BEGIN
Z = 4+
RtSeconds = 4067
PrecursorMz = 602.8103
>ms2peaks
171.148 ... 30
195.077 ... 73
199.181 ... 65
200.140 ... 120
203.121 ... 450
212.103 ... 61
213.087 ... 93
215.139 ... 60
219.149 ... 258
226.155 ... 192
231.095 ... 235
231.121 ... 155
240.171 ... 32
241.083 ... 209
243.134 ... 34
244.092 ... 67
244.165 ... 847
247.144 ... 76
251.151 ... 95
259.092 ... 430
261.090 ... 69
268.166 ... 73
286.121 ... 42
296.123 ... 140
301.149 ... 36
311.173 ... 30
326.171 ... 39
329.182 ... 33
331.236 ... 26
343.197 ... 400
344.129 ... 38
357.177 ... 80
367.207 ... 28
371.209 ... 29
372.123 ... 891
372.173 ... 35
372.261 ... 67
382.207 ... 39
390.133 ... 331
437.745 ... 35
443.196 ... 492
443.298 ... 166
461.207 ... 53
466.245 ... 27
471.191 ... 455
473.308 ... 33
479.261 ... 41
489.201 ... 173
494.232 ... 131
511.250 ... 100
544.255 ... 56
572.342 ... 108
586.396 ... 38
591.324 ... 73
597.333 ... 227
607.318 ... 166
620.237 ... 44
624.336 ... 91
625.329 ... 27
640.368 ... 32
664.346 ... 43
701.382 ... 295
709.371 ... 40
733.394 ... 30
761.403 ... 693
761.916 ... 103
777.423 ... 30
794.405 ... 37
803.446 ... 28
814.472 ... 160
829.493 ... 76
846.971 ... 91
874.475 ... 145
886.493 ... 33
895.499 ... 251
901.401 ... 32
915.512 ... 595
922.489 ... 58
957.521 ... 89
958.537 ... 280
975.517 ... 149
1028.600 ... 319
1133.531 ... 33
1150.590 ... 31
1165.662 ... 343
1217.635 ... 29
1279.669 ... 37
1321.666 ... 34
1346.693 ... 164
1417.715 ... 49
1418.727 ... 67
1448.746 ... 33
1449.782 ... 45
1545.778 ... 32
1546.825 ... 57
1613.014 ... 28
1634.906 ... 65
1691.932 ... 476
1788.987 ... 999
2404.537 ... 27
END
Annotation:
| m/z | ion |
|---|---|
| 244.165 | y2 |
| 372.261 | y3 |
| 443.298 | y4 |
| 572.342 | y5 |
| 701.382 | y6 |
| 814.472 | y7 |
| 915.512 | y8 |
| 1028.600 | y9 |
| 1165.662 | y10 |
| 1634.906 | y14 |
| 1691.932 | y15 |
| 1788.987 | y16 |
| 259.092 | b2 |
| 390.133 | b3 |
| 489.201 | b4 |
| 620.237 | b5 |
| 226.155 | y2-18 |
| 886.493 | y16-17(2+) |
| 241.083 | b2-18 |
| 372.123 | b3-18 |
| 471.191 | b4-18 |
| 231.095 | a2 |
| 461.207 | a4 |
| 200.140 | int AK |
| 215.139 | int LT |
| 243.134 | int EL |
| 244.092 | int NE |
| 251.151 | int LH |
| 261.090 | int EM |
| 268.166 | int PGI |
| 286.121 | int MPG |
| 311.173 | int EAK-18 |
| 329.182 | int EAK |
| 357.177 | int INE |
| 372.173 | int LEE |
| 382.207 | int PGIN |
| 511.250 | int PGINE |
| 624.336 | int PGINEL |
Candidate: EEMVMPGINELHLTLEEAKPK
P(correct): 0.99
Chemical formula: C105H174N26O34S2
Theoretical neutral mass: 2407.2127 Da
Mass error: -0.3 ppm
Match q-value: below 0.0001
Source protein: Uncharacterized protein (SMACR_09044, A0A8S8ZI06)
Observed mass: 2407.212 Da
Order not shown by the fragments: I8-L11, P20-K21

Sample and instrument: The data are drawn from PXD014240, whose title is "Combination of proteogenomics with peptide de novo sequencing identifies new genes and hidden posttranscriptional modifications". The sample was sourced from Sordaria macrospora. Recorded for this sample: strain: R19027 (wild type); genotype: wild type; genome: PRJNA391581; material: mycelium; time: 7 days; medium: BMM liquid medium; method: trypsin digestion, pH 8. Digestion protease: trypsin.